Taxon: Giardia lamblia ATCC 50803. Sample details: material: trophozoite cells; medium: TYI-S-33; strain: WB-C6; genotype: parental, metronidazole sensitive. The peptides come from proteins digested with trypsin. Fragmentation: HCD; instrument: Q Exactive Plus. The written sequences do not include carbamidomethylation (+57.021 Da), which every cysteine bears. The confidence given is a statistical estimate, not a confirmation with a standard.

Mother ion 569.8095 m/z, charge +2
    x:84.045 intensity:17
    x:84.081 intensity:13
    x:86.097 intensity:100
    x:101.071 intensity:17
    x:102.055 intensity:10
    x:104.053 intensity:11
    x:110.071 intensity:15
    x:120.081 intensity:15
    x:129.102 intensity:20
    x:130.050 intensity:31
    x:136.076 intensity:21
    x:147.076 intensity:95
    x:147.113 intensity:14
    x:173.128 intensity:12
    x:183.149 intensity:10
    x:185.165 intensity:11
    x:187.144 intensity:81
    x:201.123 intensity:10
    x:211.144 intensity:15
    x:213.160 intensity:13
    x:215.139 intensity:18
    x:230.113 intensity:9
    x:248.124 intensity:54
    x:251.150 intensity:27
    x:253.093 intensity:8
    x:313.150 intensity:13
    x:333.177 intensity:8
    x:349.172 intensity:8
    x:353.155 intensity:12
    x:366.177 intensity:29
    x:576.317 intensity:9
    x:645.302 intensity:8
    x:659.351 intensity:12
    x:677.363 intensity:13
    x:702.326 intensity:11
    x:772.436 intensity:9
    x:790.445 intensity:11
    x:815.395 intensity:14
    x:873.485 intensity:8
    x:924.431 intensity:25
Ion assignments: 147.076 = y1+ | 248.124 = y2+ | 349.172 = y3+ | 251.150 = b2+ | 366.177 = b3+ | 576.317 = b5+ | 677.363 = b6+ | 790.445 = b7+ | 130.050 = y1-NH3+ | 230.113 = y2-H2O+ | 659.351 = b6-H2O+ | 772.436 = b7-H2O+ | 873.485 = b8-H2O+ | 183.149 = int. PI-CO | 187.144 = int. IT-CO | 211.144 = int. PI | 215.139 = int. IT | 253.093 = int. HD | 84.045 = imm. Q-NH3 | 86.097 = imm. L/I | 101.071 = imm. Q | 110.071 = imm. H
Likeliest peptide: LHDPITITTQ
Reliability: 0.99
Modifications: none
Molecular formula: C50H83N13O17
Monoisotopic mass: 1137.6030 Da
Intensity explained: 71%
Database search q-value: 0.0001
Protein match: BRO1-like domain-containing protein (GL50803_00103709, A8B3S4)
Organism: Giardia intestinalis